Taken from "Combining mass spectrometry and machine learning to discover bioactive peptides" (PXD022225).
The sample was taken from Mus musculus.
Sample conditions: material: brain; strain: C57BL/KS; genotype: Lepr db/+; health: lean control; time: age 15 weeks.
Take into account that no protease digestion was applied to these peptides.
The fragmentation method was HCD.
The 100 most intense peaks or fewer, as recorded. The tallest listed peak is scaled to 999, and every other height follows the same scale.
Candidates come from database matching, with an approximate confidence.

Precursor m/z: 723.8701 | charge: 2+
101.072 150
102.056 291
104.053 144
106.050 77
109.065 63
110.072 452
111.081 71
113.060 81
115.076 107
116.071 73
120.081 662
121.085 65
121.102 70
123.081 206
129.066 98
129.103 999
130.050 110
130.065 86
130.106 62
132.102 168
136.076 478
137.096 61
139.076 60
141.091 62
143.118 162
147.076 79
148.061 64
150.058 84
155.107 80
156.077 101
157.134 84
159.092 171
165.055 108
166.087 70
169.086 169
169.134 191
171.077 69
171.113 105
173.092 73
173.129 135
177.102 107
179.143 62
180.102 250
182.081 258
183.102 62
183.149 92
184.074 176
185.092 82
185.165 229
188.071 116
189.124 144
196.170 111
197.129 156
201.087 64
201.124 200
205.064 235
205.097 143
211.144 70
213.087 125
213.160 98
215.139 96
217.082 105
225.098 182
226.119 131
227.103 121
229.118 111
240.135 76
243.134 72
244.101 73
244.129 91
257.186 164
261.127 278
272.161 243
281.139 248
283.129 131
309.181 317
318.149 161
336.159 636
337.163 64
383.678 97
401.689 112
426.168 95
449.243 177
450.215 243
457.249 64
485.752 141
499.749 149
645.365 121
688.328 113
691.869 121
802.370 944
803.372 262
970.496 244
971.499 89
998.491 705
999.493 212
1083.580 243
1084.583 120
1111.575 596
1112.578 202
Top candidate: [+42.0106]-STARTENPVIM[+15.9949]GL
Est. probability: 99%
Modifications: acetylation on the N-terminus and oxidation on M11; Precursor error: +5.0 ppm; Explained intensity: 39%; Protein match: Probable ATP-dependent RNA helicase DDX6 (Ddx6, P54823); Order not shown by the fragments: T2-E6
Fragment ions: y1 = 132.102, y2 = 189.124, y3 = 336.159, y4 = 449.243, y6 = 645.365, b1 = 130.050, b6 = 688.328, b7 = 802.370, b7^2+ = 401.689, b8^2+ = 450.215, b9 = 998.491, b9^2+ = 499.749, b10 = 1111.575, y2-18 = 171.113, y3-64 = 272.161, y3-18 = 318.149, b2-18 = 213.087, a1 = 102.056, a9 = 970.496, a10 = 1083.580, p-64^2+ = 691.869, internal PVIM[+15.9949] = 457.249, imm(M) = 104.053, y3 M+1 = 337.163, b7 M+1 = 803.372, a9 M+1 = 971.499, b9 M+1 = 999.493, a10 M+1 = 1084.583, b10 M+1 = 1112.578